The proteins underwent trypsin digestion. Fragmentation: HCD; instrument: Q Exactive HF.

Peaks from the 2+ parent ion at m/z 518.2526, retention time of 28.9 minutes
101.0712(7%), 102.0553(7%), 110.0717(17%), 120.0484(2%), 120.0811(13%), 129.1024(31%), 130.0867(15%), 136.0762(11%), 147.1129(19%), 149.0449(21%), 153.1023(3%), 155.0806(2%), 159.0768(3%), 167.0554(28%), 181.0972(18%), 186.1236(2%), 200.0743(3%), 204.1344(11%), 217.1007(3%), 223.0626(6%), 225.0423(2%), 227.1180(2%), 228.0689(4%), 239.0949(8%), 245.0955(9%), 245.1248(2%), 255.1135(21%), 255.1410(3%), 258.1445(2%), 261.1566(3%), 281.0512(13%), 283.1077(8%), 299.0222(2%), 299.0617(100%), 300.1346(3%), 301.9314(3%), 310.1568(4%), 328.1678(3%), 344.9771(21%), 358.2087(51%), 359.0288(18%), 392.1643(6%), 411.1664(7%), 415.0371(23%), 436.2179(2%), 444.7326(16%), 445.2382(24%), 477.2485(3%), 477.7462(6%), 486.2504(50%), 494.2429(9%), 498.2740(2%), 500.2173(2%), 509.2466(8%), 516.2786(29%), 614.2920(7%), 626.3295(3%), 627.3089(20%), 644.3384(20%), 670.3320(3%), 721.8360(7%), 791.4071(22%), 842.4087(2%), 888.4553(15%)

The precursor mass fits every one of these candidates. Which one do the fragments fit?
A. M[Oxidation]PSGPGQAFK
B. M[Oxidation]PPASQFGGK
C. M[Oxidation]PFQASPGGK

It is C, M[Oxidation]PFQASPGGK.

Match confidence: 99%
Peak labels:
imm Q	101.0712
a1	120.0484
imm F	120.0811
y1-H2O	129.1024
y1-NH3	130.0867
y1	147.1129
b2-CH4SO	181.0972
y2-H2O	186.1236
y2	204.1344
a2	217.1007
b2	245.0955
y3	261.1566
b3-CH4SO	328.1678
y4	358.2087
b3	392.1643
y9-NH3(2+)	436.2179
y9(2+)	444.7326
y5	445.2382
parent-CH4SO(2+)	486.2504
parent-H2O(2+)	509.2466
y6	516.2786
b6-CH4SO	614.2920
y7-H2O	626.3295
y7-NH3	627.3089
y7	644.3384
y8	791.4071
y9	888.4553